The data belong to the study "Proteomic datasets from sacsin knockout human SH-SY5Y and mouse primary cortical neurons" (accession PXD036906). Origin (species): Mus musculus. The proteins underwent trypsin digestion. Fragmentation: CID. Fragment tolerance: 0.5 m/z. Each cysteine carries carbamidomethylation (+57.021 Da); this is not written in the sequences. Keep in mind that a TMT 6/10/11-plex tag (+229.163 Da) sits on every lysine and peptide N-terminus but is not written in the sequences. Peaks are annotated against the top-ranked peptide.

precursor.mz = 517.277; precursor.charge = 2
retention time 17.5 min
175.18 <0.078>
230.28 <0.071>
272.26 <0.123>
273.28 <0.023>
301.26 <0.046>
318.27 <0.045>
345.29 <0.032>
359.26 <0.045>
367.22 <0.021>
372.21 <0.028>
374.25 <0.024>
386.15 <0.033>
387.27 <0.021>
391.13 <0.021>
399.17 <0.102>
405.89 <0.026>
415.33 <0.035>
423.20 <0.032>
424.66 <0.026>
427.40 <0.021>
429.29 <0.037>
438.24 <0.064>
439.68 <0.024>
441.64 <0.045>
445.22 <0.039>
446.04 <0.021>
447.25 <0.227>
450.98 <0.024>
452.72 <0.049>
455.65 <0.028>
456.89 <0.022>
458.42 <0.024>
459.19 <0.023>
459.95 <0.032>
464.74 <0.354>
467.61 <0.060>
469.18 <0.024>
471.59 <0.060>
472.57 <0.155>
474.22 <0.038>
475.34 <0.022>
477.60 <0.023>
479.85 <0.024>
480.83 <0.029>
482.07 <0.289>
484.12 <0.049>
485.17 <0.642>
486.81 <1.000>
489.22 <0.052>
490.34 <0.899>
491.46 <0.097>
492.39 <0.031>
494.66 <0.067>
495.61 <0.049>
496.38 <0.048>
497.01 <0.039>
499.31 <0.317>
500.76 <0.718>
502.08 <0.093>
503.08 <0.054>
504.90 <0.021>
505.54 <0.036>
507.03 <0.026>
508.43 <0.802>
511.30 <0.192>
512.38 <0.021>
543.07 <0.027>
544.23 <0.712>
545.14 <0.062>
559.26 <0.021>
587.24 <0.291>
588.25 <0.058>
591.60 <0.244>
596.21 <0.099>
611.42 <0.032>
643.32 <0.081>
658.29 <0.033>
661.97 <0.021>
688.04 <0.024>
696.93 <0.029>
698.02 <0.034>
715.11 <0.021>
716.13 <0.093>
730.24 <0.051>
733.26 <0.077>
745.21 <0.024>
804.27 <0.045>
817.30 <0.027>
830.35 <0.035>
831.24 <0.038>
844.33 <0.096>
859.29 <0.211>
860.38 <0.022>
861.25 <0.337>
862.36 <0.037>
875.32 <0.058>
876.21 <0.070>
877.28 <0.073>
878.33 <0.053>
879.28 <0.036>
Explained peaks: y4+ = 490.34, p-H2O++ = 508.43, b4+ = 544.23, y5-H2O+ = 587.24, b7+ = 859.29, y4+ iso1 = 491.46, b5+ = 643.32, y1+ = 175.18, y7+ = 733.26, b4+ iso1 = 545.14, b1+ = 301.26, b3+ = 429.29, b2+ = 372.21, b7+ iso1 = 860.38, y3+ = 391.13
Candidate: AAGDVSER - very high, 98%
Mods: only the fixed ones; Theoretical neutral mass: 1032.5403 Da; Matched intensity: 31%; Backbone bonds with an ion: 6 of 7; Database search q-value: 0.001; Protein: Rho GTPase-activating protein 29 (Arhgap29, Q8CGF1); Precursor neutral mass: 1032.539 Da; Residues the ladder does not order: S6-E7